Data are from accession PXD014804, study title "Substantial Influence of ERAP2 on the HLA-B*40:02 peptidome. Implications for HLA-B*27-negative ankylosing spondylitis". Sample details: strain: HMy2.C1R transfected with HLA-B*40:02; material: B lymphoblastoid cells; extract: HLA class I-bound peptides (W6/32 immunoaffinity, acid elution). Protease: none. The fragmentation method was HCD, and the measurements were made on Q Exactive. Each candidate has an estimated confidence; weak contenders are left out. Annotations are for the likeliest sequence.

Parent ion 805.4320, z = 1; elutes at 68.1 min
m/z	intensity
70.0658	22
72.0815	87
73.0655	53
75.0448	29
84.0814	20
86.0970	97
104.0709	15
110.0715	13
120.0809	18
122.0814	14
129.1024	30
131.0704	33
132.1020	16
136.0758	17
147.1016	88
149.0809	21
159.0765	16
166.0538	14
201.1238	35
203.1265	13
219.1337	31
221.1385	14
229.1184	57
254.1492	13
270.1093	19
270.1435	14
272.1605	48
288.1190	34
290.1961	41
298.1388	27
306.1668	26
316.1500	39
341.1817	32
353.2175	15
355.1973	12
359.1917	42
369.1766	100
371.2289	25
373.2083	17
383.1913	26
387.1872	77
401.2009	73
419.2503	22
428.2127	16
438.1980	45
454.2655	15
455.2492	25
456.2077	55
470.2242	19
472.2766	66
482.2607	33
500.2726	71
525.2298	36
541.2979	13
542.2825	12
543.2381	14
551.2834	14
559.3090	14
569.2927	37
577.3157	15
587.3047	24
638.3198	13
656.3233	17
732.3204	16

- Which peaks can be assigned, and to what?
  y(1) 132.10 | y(2) 219.13 | y(3) 306.17 | y(4) 419.25 | y(6) 577.32 | b(2) 229.12 | b(3) 316.15 | b(4) 387.19 | b(5) 500.27 | b(6) 587.30 | y(5)-H2O 472.28 | y(6)-H2O 559.31 | b(4)-H2O 369.18 | b(5)-H2O 482.26 | b(6)-H2O 569.29 | b(7)-H2O 656.32 | a(2) 201.12 | a(4) 359.19 | internal SA 159.08 | internal SAL-H2O 254.15 | internal ESA-H2O 270.11 | internal SAL 272.16 | internal ESA 288.12 | internal ESAL 401.20 | imm(V) 72.08 | imm(L/I) 86.10

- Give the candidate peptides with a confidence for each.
  1. VESALSSL, 0.85
2. VESAISSL, 0.15

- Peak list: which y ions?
  y1, y2, y3, y4 and y6.

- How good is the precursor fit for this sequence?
  Calc. m/z 805.4302, error +2.3 ppm.